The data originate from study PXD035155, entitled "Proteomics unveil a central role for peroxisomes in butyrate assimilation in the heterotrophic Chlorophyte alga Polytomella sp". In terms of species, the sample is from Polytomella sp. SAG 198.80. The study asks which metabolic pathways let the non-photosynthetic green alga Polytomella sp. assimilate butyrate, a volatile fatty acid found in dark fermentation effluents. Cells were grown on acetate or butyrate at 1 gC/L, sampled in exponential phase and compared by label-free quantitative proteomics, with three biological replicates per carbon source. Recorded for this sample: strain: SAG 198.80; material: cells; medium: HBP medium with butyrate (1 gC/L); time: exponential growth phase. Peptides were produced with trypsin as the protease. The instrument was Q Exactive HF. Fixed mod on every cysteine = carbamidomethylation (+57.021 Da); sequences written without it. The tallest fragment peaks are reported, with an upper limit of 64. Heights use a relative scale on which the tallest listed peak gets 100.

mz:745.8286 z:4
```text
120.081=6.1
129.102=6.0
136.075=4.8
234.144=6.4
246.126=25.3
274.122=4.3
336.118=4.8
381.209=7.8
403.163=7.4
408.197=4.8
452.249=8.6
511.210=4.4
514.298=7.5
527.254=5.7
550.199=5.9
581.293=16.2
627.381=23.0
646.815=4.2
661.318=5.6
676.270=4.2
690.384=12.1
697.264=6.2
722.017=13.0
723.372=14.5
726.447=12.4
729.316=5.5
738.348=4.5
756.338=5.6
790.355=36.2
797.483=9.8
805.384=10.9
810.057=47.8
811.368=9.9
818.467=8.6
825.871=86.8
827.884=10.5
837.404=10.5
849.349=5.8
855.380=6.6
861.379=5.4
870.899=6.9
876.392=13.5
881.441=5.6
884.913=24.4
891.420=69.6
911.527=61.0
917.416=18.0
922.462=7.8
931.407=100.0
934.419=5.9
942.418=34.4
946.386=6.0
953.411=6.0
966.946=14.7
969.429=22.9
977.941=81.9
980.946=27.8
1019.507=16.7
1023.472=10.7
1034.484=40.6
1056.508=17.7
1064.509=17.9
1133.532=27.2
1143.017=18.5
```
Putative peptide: CLEM[Oxidation]FSEIADNKDDYNKFYEAFSK
Reliability: confident
Also possible: none
Modified residues: oxidation on M4; Molecular formula: C132H190N30O45S2; Theoretical neutral mass: 2979.2943 Da; Intensity explained: 39%; Bonds covered: 15 of 23; Source protein: Histidine kinase/HSP90-like ATPase domain-containing protein (PPAR00522_LOCUS4329, A0A7S0YC02)
Fragment ions: 234.144 y2, 381.209 y3, 452.249 y4, 581.293 y5, 891.420 y7, 1019.507 y8, 827.884 y13^2+, 884.913 y14^2+, 942.418 y15^2+, 977.941 y16^2+, 1034.484 y17^2+, 274.122 b2, 403.163 b3, 550.199 b4, 697.264 b5, 129.102 y1-18, 876.392 y14-17^2+, 969.429 y16-17^2+, 1133.532 y19-18^2+, 246.126 a2, 120.081 imm(F), 136.075 imm(Y)